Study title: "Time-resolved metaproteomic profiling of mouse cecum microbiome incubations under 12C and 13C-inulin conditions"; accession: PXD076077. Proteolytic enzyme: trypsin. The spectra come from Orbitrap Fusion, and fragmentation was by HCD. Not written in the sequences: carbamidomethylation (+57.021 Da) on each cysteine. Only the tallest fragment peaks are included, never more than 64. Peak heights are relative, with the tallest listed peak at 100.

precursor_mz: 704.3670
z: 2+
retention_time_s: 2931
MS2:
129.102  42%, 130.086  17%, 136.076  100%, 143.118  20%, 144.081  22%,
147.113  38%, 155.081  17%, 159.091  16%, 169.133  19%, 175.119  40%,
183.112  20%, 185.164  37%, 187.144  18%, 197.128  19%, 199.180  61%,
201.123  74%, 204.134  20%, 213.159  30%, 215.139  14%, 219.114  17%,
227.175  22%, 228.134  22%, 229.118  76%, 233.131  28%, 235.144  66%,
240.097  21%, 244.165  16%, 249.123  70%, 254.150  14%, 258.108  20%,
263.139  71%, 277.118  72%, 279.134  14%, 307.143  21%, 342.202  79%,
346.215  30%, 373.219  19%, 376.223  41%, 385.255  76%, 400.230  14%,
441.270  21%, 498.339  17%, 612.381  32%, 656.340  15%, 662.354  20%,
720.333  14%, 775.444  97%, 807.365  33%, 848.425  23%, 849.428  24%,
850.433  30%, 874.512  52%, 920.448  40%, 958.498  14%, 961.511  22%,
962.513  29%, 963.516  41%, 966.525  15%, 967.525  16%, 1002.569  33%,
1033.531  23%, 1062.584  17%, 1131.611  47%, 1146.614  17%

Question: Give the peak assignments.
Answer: 175.119 (y1) | 385.255 (y3) | 498.339 (y4) | 612.381 (y5) | 775.444 (y6) | 874.512 (y7) | 1002.569 (y8) | 1131.611 (y9) | 277.118 (b2) | 249.123 (a2) | 136.076 (imm. Y)

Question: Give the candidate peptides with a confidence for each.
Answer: FEEQVYNIPIR (prob. 99%)
Probably mixed in: YVIILSGDQICK, charge 2, m/z 704.88; its peaks: 147.113 (y1) | 263.139 (b2) | 307.143 (y2) | 376.223 (b3) | 720.333 (y6) | 807.365 (y7) | 920.448 (y8) | 1033.531 (y9) | 1146.614 (y10)